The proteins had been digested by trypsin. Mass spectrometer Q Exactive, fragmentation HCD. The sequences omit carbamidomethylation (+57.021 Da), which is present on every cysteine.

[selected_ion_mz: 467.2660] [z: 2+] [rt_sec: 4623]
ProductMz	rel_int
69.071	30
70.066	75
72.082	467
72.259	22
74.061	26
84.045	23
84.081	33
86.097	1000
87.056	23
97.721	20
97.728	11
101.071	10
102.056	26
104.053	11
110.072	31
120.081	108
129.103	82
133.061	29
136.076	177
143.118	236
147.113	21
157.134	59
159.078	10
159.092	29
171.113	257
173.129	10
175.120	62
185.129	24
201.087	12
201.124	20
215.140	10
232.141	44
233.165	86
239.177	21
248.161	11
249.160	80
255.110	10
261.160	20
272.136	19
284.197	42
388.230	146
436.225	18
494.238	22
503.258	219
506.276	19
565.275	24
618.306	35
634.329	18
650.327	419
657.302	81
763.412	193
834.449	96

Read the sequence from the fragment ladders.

The neutral mass calculated from the precursor m/z 467.2660 and charge 2+ is 932.517 Da.

y ladder from the C-terminus, baseline water + proton = 19.018:
y1 175.120: +156.102 = R
y3 388.230: +213.110 = perhaps G + R, or N + V (order unknown)
y4 503.258: +115.028 = D
y5 650.327: +147.069 = F
y6 763.412: +113.085 = L/I
y7 834.449: +71.037 = A
Mass difference, last y ion to MH+: 99.08 = V

Series: b; read from: N-terminus; start: a proton (1.007):
b2 171.113: +170.106 = perhaps A + V, or G + L/I (order unknown)
b3 284.197: +113.084 = L/I

Partial sequence: VALFD<gap 213.110>R. L is written for L/I.

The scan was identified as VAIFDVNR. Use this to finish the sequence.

213.110 = VN (calculated 213.111)
Calculated mass 932.508 Da; observed 932.517 Da.

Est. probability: 99%
Ion assignments: Imm-V (72.082), Imm-L/I (86.097), Imm-N (87.056), Imm-F (120.081), a2 (143.118), internal-AI-CO (157.134), b2 (171.113), y1 (175.120), internal-AI (185.129), internal-IF-CO (233.165), internal-IF (261.160), y2-NH3 (272.136), b3 (284.197), y3 (388.230), y4 (503.258), y5 (650.327), y6 (763.412), y7 (834.449)